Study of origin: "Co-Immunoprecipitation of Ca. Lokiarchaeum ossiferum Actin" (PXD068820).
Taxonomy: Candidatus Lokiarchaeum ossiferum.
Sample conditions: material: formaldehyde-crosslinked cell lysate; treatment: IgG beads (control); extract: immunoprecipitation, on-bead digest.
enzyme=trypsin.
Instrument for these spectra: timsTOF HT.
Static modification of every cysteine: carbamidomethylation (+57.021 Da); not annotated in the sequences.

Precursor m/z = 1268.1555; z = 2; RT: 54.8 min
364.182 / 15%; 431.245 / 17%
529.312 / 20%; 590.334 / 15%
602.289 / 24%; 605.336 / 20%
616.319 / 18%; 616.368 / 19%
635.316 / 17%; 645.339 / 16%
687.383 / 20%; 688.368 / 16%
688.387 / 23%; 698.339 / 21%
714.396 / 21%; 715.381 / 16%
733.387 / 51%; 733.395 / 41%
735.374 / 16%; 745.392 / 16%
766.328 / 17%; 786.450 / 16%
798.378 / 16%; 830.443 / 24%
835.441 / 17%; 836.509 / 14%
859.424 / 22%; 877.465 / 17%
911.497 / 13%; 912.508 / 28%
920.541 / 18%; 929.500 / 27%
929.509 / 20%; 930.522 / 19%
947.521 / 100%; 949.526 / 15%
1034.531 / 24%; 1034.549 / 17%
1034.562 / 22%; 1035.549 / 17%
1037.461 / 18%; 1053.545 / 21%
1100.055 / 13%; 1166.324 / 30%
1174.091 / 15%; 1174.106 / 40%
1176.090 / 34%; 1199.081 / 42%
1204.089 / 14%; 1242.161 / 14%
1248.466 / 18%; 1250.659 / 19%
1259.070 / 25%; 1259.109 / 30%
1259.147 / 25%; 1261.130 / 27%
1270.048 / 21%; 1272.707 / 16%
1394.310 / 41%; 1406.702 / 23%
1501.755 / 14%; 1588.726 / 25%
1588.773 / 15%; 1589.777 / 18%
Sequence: ALGQYTVTISPASCSNVVTGVWPK 90%
Error: +4.9 ppm | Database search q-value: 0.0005 | From protein: Pyruvate synthase subunit PorB (NEF87_002422, A0ABY6HTD5) | Location: 42-65 | Taxon: Candidatus Lokiarchaeum | Observed mass: 2534.296 Da | Residues whose order the peaks leave open: A1-L2, G3-V7, T8-I9, P11-V17, T19-G20, V21-K24
Identified fragments: 529.312: y(4) | 687.383: y(6) | 786.450: y(7) | 1501.755: y(14) | 1588.773: y(15) | 1176.090: y(22)^2 | 733.387: b(7) | 947.521: b(9) | 1034.549: b(10) | 715.381: b(7)-H2O | 929.509: b(9)-H2O | 1259.147: precursor-H2O^2 | 1035.549: b(10) M+1 | 1589.777: y(15) M+1